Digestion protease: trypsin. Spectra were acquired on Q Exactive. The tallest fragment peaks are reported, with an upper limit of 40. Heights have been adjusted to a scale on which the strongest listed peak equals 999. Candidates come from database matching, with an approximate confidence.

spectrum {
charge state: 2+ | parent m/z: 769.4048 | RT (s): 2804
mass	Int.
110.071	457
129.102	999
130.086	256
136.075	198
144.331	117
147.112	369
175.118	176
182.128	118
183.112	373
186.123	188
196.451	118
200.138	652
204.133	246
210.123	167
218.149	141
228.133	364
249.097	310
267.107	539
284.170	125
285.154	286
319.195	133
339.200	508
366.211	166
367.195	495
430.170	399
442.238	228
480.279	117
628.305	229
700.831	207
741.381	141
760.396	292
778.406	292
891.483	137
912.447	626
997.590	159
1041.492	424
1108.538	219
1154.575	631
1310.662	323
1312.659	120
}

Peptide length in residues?
Its length is 15 residues.

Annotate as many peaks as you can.
110.07 Imm-H, 129.10 y1-H2O, 130.09 y1-NH3, 147.11 y1, 200.14 a2, 210.12 b2-H2O, 228.13 b2, 284.17 y2, 285.15 b3, 366.21 b4-H2O, 367.20 b4-NH3, 442.24 y4, 480.28 b5-NH3, 628.31 y6, 741.38 y7, 760.40 p-H2O^2+, 912.45 y9, 1041.49 y10, 1154.58 y11, 1310.66 y13

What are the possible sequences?
QVGVLEGNLGETGHK (very high)

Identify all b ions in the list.
b2 and b3.

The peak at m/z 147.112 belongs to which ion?
m/z 147.112 represents y1, namely the last residue (K), charge 1+.